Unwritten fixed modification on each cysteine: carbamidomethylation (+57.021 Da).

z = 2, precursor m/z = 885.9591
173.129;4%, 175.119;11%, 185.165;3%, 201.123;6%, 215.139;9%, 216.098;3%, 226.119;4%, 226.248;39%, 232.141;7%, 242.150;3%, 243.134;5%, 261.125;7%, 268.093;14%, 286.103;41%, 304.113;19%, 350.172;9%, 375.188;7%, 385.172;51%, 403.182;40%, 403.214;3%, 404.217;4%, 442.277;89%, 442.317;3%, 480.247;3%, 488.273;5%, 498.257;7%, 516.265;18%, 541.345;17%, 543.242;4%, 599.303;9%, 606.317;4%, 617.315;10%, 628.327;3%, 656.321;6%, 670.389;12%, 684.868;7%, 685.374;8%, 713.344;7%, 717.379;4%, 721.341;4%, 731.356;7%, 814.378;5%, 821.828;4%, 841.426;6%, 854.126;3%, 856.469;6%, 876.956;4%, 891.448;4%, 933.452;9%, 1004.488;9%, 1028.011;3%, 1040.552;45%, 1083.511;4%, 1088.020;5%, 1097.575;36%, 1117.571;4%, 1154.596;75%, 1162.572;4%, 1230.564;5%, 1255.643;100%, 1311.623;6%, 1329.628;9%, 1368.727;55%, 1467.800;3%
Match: DSTVITGGPSWEVPLGR
Chance of being right: 99%
Molecular formula: C78H123N21O26 | Theoretical neutral mass: 1769.8948 Da | Mass error: +5.0 ppm | Backbone bonds with an ion: 12 of 16 | Observed mass: 1769.904 Da | Stretches of unproven order: D1-T3, P9-S10, P14-L15
Ions assigned:
173.129;4% internal TV-CO, 175.119;11% y1, 185.165;3% n/a, 201.123;6% internal TV, 215.139;9% internal IT, 216.098;3% internal TGG, 226.119;4% n/a, 226.248;39% n/a, 232.141;7% y2, 242.150;3% n/a, 243.134;5% n/a, 261.125;7% n/a, 268.093;14% n/a, 286.103;41% b3-H2O, 304.113;19% b3, 350.172;9% n/a, 375.188;7% a4, 385.172;51% b4-H2O, 403.182;40% b4, 403.214;3% n/a, 404.217;4% n/a, 442.277;89% y4, 442.317;3% n/a, 480.247;3% n/a, 488.273;5% a5, 498.257;7% b5-H2O, 516.265;18% b5, 541.345;17% y5, 543.242;4% n/a, 599.303;9% b6-H2O, 606.317;4% n/a, 617.315;10% b6, 628.327;3% y12(2+), 656.321;6% b7-H2O, 670.389;12% y6, 684.868;7% y13(2+), 685.374;8% y13(2+) iso1, 713.344;7% b8-H2O, 717.379;4% n/a, 721.341;4% n/a, 731.356;7% b8, 814.378;5% n/a, 821.828;4% n/a, 841.426;6% n/a, 854.126;3% n/a, 856.469;6% y7, 876.956;4% parent-H2O(2+), 891.448;4% n/a, 933.452;9% n/a, 1004.488;9% n/a, 1028.011;3% n/a, 1040.552;45% y9, 1083.511;4% b11-H2O, 1088.020;5% n/a, 1097.575;36% y10, 1117.571;4% n/a, 1154.596;75% y11, 1162.572;4% n/a, 1230.564;5% b12, 1255.643;100% y12, 1311.623;6% b13-H2O, 1329.628;9% b13, 1368.727;55% y13, 1467.800;3% y14

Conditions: Taxonomy: Arabidopsis thaliana. The sample: strain: Col-0; genotype: wild type; material: root; treatment: abscisic acid (ABA); dose: 50 µM; time: 0 min; extract: phosphopeptide enrichment (HAMMOC). Proteolysis: trypsin. For these measurements the instrument was Q Exactive and fragmentation was done by HCD.